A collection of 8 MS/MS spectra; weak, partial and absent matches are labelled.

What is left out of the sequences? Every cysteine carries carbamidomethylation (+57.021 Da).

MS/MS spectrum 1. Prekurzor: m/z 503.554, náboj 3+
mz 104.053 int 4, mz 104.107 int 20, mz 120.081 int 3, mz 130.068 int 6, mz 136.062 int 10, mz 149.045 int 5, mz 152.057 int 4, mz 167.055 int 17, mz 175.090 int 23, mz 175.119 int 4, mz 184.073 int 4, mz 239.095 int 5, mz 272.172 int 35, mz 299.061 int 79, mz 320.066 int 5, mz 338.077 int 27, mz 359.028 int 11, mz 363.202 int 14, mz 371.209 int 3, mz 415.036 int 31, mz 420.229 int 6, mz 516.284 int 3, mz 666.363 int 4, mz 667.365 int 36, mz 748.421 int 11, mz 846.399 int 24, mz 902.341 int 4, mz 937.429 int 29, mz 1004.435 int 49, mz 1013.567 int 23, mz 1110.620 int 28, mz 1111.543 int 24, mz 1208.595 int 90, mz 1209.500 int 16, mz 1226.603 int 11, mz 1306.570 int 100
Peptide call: MAPPVS[+79.9663]PGPRS[+79.9663]PR - strong
Observed mass: 1507.640 Da
Annotated peaks:
104.053	immonium M
175.090	a2
175.119	y1
272.172	y2
748.421	y7-H3PO4
846.399	y7
1111.543	y10-H3PO4
1208.595	y11-H3PO4
1306.570	y11

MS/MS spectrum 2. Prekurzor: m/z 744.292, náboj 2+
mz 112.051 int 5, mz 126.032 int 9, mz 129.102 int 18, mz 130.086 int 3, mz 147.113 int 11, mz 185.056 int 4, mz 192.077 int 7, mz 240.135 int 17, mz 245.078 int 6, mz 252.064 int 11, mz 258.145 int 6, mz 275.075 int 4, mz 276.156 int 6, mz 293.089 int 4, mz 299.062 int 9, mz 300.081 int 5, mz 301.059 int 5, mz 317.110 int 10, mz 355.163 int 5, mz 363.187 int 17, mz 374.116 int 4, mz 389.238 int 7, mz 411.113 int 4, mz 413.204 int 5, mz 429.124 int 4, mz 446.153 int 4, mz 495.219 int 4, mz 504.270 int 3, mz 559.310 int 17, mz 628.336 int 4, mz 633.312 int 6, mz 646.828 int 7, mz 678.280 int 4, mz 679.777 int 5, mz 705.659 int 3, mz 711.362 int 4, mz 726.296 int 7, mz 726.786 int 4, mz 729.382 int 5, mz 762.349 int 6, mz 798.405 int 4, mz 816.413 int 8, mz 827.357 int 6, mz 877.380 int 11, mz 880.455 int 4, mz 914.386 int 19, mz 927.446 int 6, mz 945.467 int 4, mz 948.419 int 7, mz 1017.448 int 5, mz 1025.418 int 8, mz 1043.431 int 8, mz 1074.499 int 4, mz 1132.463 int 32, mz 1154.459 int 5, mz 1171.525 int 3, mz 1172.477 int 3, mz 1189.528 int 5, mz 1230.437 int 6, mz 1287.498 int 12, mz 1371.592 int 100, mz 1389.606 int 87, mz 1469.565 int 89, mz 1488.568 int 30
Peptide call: EKDS[+79.9663]ADEEDLEK - very strong
Observed mass: 1486.569 Da
Annotated peaks:
129.102	y1-H2O
130.086	y1-NH3
147.113	y1
240.135	b2-H2O
258.145	b2
276.156	y2
355.163	b3-H2O
389.238	y3
504.270	y4
633.312	y5
679.777	y11^2+
762.349	y6
877.380	y7
948.419	y8
1017.448	y9-H3PO4
1132.463	y10-H3PO4
1230.437	y10

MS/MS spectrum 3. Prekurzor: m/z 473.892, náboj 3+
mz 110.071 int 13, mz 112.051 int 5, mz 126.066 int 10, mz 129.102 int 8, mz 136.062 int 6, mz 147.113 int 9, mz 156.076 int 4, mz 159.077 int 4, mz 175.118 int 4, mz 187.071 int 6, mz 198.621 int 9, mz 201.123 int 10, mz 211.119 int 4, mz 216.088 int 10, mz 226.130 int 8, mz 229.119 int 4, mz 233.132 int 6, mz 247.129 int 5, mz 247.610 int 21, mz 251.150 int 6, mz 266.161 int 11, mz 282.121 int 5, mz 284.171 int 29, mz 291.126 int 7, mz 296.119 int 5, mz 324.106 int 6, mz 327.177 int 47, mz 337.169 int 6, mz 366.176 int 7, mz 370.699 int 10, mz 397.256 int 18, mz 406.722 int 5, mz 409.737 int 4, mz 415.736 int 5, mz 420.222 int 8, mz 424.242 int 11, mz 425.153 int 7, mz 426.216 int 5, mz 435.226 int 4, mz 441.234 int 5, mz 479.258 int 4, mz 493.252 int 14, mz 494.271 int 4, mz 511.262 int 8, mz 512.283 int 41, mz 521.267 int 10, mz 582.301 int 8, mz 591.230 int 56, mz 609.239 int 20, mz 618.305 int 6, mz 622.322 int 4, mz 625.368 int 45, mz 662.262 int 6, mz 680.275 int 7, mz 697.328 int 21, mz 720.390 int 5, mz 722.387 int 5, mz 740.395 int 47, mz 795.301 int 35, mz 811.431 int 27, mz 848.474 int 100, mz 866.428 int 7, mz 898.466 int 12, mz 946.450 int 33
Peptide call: RS[+79.9663]TPSADLDIHK - strong; else RST[+79.9663]PSADLDIHK - very weak
Observed mass: 1418.654 Da
Annotated peaks (first sequence):
110.071	immonium H
129.102	y1-H2O
147.113	y1
159.077	int. SA
187.071	int. AD
201.123	int. DL-CO
226.130	b2-H3PO4
229.119	int. DL
251.150	int. IH
266.161	y2-H2O
284.171	y2
296.119	b5-H2O^2+
324.106	b2
327.177	b3-H3PO4
366.176	int. DIH
370.699	y6^2+
397.256	y3
425.153	b3
441.234	prec-H3PO4^3+
479.258	int. LDIH
494.271	y4-H2O
511.262	b5-H3PO4
512.283	y4
582.301	b6-H3PO4
591.230	b5-H2O
609.239	b5
625.368	y5
662.262	b6-H2O
680.275	b6
697.328	b7-H3PO4
722.387	y6-H2O
740.395	y6
795.301	b7
811.431	y7
898.466	y8

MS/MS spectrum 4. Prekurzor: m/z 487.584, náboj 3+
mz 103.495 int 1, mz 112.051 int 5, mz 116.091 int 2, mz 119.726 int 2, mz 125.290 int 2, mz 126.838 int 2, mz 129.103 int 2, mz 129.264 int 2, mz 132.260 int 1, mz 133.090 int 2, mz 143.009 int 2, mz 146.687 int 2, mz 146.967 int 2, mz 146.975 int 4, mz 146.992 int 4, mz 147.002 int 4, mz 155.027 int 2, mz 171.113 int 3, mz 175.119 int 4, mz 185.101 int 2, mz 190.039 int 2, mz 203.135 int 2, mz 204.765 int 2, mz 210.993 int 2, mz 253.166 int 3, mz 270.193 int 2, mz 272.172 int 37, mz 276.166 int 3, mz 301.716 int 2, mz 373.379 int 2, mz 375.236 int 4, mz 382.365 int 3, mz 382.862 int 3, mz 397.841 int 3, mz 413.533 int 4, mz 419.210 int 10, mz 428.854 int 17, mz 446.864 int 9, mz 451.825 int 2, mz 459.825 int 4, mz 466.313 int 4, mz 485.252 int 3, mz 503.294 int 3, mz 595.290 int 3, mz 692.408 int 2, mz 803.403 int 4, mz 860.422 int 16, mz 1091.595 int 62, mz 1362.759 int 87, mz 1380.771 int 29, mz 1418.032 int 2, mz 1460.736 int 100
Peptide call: IRPVPESSRS[+79.9663]PR - moderate
Observed mass: 1459.730 Da
Annotated peaks:
175.119	y1
253.166	b2-NH3
270.193	b2
272.172	y2
466.313	b4
595.290	b10^2+
692.408	b6
1091.595	b10-H3PO4
1460.736	prec

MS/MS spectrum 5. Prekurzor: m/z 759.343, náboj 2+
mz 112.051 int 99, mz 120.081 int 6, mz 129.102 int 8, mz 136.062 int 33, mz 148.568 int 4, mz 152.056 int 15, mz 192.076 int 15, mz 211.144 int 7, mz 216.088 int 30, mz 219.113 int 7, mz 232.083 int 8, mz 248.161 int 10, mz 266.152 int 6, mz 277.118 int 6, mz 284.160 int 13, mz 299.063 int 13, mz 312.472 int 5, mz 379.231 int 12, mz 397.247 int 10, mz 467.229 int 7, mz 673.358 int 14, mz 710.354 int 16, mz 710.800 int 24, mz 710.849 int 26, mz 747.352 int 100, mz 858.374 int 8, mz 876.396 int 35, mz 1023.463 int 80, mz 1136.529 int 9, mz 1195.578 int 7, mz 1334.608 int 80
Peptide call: LS[+79.9663]TIFEPSEGETK - moderate; else LST[+79.9663]IFEPSEGETK - very weak
Observed mass: 1516.671 Da
Annotated peaks (first sequence):
120.081	immonium F
129.102	y1-H2O
248.161	y2
277.118	int. FE
284.160	b3-H3PO4
397.247	b4-H3PO4
673.358	b6-H3PO4
710.354	prec-H3PO4^2+
710.849	prec-H3PO4^2+ isotope
747.352	y7
858.374	y8-H2O
876.396	y8
1023.463	y9

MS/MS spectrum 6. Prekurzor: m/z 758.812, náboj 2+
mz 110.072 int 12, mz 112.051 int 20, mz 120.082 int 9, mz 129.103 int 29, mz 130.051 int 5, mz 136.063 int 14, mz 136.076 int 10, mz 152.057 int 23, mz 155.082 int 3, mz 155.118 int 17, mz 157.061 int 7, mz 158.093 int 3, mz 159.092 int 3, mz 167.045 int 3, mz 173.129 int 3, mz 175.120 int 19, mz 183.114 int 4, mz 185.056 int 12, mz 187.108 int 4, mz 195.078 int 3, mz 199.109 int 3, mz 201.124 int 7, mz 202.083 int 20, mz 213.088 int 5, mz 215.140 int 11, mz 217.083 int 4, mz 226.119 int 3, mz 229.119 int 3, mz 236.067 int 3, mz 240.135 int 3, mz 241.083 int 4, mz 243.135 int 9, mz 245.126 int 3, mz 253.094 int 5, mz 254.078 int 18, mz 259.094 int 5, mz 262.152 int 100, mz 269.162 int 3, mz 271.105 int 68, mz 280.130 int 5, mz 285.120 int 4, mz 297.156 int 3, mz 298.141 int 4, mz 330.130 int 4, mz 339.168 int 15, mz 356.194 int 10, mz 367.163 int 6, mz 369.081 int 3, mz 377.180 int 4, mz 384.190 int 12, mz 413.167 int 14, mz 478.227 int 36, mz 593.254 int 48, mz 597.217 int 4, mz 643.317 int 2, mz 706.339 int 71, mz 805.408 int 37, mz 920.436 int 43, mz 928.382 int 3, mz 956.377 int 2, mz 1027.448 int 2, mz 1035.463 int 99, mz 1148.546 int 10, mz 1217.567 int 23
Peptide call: SNS[+79.9663]IDDVIDTDSR - very strong
Observed mass: 1515.609 Da
Annotated peaks:
158.093	y1-NH3
175.120	y1
185.056	b2-NH3
201.124	int. ID-CO
202.083	b2
217.083	int. DT
229.119	int. ID
245.126	y2-NH3
262.152	y2
271.105	b3-H3PO4
330.130	int. DDV
369.081	b3
377.180	y3
384.190	b4-H3PO4
478.227	y4
593.254	y5
706.339	y6
805.408	y7
920.436	y8
1035.463	y9
1148.546	y10
1217.567	y11-H3PO4

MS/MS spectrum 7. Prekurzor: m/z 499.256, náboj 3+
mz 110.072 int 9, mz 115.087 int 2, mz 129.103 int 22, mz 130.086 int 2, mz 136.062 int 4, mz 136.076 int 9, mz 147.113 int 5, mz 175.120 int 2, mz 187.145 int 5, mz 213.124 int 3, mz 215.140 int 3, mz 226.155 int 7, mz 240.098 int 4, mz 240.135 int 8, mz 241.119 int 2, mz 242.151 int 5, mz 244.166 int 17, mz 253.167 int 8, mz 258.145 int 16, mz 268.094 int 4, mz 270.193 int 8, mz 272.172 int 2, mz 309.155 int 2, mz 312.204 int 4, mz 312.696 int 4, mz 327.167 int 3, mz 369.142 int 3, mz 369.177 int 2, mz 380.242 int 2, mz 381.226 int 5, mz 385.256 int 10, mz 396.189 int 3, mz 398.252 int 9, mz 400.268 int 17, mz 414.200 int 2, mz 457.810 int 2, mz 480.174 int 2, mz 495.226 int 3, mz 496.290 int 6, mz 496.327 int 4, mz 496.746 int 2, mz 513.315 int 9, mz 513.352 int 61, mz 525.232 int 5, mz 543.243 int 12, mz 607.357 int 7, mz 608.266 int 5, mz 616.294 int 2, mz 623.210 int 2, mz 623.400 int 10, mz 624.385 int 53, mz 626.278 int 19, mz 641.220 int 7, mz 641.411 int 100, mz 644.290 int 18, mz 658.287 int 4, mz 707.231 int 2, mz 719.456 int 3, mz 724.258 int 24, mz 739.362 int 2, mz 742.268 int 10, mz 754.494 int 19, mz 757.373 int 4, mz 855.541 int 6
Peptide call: KES[+79.9663]SETLQLRPK - moderate; else KESS[+79.9663]ETLQLRPK - very weak
Observed mass: 1494.746 Da
Annotated peaks (first sequence):
129.103	y1-H2O
130.086	y1-NH3
147.113	y1
187.145	int. TL-CO
215.140	int. TL
226.155	y2-H2O
240.135	b2-H2O
241.119	b2-NH3
242.151	int. LQ
244.166	y2
258.145	b2
270.193	int. LR
312.696	y5-NH3^2+
327.167	b3-H3PO4
398.252	int. QLR
400.268	y3
414.200	b4-H3PO4
496.327	y4-NH3
513.352	y4
543.243	b5-H3PO4
623.210	b5-H2O
624.385	y5-NH3
641.220	b5
641.411	y5
644.290	b6-H3PO4
724.258	b6-H2O
742.268	b6
754.494	y6
757.373	b7-H3PO4
855.541	y7

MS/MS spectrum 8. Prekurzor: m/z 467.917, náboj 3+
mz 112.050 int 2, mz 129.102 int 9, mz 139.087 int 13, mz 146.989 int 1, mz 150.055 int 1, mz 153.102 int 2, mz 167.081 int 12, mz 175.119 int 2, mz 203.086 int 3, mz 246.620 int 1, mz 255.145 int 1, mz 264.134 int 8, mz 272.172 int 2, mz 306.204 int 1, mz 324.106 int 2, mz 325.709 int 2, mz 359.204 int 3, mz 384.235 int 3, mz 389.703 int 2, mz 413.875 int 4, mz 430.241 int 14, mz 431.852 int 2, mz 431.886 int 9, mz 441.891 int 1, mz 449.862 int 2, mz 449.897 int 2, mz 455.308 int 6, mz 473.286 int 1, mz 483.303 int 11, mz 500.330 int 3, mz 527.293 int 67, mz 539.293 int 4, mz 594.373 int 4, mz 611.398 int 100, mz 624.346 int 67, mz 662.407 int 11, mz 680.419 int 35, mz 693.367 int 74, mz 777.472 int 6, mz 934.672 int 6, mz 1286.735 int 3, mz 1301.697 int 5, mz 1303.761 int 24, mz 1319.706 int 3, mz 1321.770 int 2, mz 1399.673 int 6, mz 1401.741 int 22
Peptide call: RINVKS[+79.9663]PPASPR - very strong
Observed mass: 1400.729 Da
Annotated peaks:
175.119	y1
255.145	y2-NH3
272.172	y2
306.204	b5^2+
359.204	y3
384.235	b3
389.703	b6^2+
430.241	y4
455.308	a4
473.286	b9-H3PO4^2+
483.303	b4
527.293	y5
594.373	b5-NH3
611.398	b5
624.346	y6
680.419	b6-H3PO4
693.367	y7-H3PO4
777.472	b7-H3PO4
1401.741	prec

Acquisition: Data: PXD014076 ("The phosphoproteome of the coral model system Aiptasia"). Source organism: Exaiptasia diaphana. Urea lysis, FASP trypsin/Lys-C digestion, high pH reversed-phase fractionation, TiO2 phosphopeptide enrichment, nanoLC on C18 with Q Exactive HF (DDA) or Orbitrap Fusion Lumos (DIA). Proteins were cut into peptides with trypsin. Charge deconvolution was applied to those fragments whose charge was readable.